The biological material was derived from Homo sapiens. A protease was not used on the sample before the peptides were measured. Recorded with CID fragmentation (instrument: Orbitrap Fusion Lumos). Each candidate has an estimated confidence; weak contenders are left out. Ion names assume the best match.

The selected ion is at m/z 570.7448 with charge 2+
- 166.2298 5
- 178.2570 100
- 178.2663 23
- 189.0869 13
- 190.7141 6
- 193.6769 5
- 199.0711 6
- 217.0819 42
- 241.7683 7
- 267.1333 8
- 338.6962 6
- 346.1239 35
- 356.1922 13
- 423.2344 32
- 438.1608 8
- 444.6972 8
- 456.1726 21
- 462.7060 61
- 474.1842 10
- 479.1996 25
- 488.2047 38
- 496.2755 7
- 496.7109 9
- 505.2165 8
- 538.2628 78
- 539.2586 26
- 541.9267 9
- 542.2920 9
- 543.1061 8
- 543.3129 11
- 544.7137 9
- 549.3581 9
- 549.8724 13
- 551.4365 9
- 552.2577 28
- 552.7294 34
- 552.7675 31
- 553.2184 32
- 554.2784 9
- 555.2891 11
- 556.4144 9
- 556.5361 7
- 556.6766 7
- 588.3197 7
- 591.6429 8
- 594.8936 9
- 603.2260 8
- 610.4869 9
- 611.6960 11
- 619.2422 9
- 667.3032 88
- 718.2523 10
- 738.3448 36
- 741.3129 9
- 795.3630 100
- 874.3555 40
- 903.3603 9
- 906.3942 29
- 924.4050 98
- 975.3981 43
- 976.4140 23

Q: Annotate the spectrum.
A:
267.1333 → y2
423.2344 → y3
538.2628 → y4
667.3032 → y5
738.3448 → y6
795.3630 → y7
924.4050 → y8
462.7060 → y8²⁺
217.0819 → b2
346.1239 → b3
474.1842 → b5
603.2260 → b6
718.2523 → b7
874.3555 → b8
975.3981 → b9
488.2047 → b9²⁺
906.3942 → y8-H2O
199.0711 → b2-H2O
456.1726 → b5-H2O
479.1996 → b9-H2O²⁺
189.0869 → a2

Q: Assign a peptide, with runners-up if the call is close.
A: {"SEEGAEDRTF": "99%"}

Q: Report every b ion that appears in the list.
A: b2, b3, b5, b6, b7, b8 and b9.

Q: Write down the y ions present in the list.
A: y2, y3, y4, y5, y6, y7 and y8.

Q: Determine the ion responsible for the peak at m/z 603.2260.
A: Identity of m/z 603.2260: b6 - the first 6 residues (SEEGAE), charge 1+.

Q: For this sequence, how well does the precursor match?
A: Expected m/z 570.7438; deviation +1.7 ppm.